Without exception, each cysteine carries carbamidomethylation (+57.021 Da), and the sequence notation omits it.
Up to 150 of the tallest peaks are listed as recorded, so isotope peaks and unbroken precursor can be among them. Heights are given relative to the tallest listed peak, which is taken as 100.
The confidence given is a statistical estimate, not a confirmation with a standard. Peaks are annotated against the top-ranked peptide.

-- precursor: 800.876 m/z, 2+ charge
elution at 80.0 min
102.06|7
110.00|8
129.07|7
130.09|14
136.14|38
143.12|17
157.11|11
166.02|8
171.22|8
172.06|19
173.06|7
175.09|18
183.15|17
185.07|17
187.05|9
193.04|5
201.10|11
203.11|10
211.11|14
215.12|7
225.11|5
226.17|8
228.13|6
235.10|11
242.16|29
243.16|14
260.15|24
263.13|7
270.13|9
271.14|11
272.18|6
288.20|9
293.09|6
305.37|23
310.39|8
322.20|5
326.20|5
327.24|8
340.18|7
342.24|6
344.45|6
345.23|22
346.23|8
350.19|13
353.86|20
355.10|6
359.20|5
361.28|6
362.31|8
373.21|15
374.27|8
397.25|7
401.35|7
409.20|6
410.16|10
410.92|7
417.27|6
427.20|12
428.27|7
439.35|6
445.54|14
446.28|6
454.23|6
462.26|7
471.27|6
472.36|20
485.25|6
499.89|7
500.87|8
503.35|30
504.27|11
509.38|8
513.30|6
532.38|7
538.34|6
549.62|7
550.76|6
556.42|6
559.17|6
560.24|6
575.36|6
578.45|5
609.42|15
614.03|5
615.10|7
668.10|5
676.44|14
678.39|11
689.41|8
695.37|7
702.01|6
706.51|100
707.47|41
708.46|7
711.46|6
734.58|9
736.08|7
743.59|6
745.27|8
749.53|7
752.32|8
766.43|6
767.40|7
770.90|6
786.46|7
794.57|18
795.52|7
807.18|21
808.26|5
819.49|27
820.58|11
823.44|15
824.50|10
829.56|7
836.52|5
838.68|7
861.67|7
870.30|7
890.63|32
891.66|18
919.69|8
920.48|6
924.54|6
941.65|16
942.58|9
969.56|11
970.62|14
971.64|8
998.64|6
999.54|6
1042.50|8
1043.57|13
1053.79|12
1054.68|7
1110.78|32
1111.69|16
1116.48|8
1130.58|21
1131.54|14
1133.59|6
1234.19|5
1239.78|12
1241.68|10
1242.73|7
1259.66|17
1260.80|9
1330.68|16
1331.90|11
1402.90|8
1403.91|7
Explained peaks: y1 +R 175.09 | y3 +GE 361.28 | y4 +T 462.26 | y5 +L 575.36 | y6 +T 676.44 | y7 +F 823.44 | y8 +F 970.62 | y9 +C 1130.58 | y10 +E 1259.66 | y11 +A 1330.68 | b2 +GN 172.06 | b3 +V 271.14 | b4 +A 342.24 | b5 +E 471.27 | y1-H2O 157.11 | y10-H2O 1241.68 | y12-H2O^2+ 706.51 | b5-NH3 454.23 | y7 iso1 824.50 | y8 iso1 971.64 | y9 iso1 1131.54 | y10-H2O iso1 1242.73 | y10 iso1 1260.80
Hits:
#1 GNVAECFFTLTGER [99%]
Mods: only the fixed ones
Molecular formula: C69H105N19O23S
Calculated monoisotopic mass: 1599.7351 Da
Source protein: Uncharacterized protein (TGME49_240510, S8GFU2)
Location: 592-605
Taxon: Toxoplasma gondii
Order not shown by the fragments: G1-N2, G12-E13

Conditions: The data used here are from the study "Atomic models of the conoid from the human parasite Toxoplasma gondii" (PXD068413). Species: Toxoplasma gondii. The protease used was trypsin. These spectra were measured on Orbitrap Eclipse. Fragment tolerance: 0.5 m/z.